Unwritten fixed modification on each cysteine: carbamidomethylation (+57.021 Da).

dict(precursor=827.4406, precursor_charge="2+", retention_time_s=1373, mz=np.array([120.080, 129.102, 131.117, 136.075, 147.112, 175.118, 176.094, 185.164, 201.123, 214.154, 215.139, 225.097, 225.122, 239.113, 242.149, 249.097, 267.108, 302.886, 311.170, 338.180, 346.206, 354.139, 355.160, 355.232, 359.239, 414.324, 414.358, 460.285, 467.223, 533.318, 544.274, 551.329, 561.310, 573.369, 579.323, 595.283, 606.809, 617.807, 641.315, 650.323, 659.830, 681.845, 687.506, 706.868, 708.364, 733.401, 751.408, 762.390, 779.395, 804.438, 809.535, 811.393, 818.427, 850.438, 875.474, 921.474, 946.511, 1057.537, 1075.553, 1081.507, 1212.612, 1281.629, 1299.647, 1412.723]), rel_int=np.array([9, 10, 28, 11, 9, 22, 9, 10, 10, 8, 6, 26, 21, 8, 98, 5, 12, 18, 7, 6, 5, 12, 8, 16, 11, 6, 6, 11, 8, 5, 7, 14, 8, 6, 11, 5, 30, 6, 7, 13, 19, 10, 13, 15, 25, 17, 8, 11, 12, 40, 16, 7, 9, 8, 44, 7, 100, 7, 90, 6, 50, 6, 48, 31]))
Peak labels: 175.118: y1, 201.123: internal IS, 214.154: a2, 215.139: internal IT, 225.097: internal SH, 225.122: b2-NH3, 239.113: internal HE-CO, 242.149: b2, 249.097: internal HE-H2O, 267.108: internal HE, 338.180: internal ISH, 354.139: internal SHE, 355.232: b3, 359.239: y3, 460.285: y4, 467.223: internal ISHE, 551.329: a5, 561.310: b5-H2O, 573.369: y5, 579.323: b5, 606.809: y11^2, 641.315: y12-H2O^2, 650.323: y12^2, 706.868: y13^2, 708.364: b6, 733.401: y6, 751.408: a7, 779.395: b7, 804.438: y7, 818.427: prec-H2O^2, 850.438: b8, 875.474: y8, 921.474: b9, 946.511: y9, 1057.537: y10-H2O, 1075.553: y10, 1081.507: b10, 1212.612: y11, 1281.629: y12-H2O, 1299.647: y12, 1412.723: y13
Rank 1: LQISHEAAACITALR, secure
Mods: only the fixed ones | Monoisotopic mass: 1652.8668 Da | Mass error: -0.1 ppm | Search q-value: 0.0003 | Residues whose order the peaks leave open: L1-Q2, A13-L14

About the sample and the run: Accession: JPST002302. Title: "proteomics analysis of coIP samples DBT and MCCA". The specimen is from Mus musculus. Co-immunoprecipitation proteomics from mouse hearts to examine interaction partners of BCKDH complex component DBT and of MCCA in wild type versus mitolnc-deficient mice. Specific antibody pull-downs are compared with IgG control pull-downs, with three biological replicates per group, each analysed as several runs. Conditions of this sample: treatment: anti-DBT antibody pull-down. Proteins were cut into peptides with trypsin. Recorded with HCD fragmentation (instrument: Q Exactive).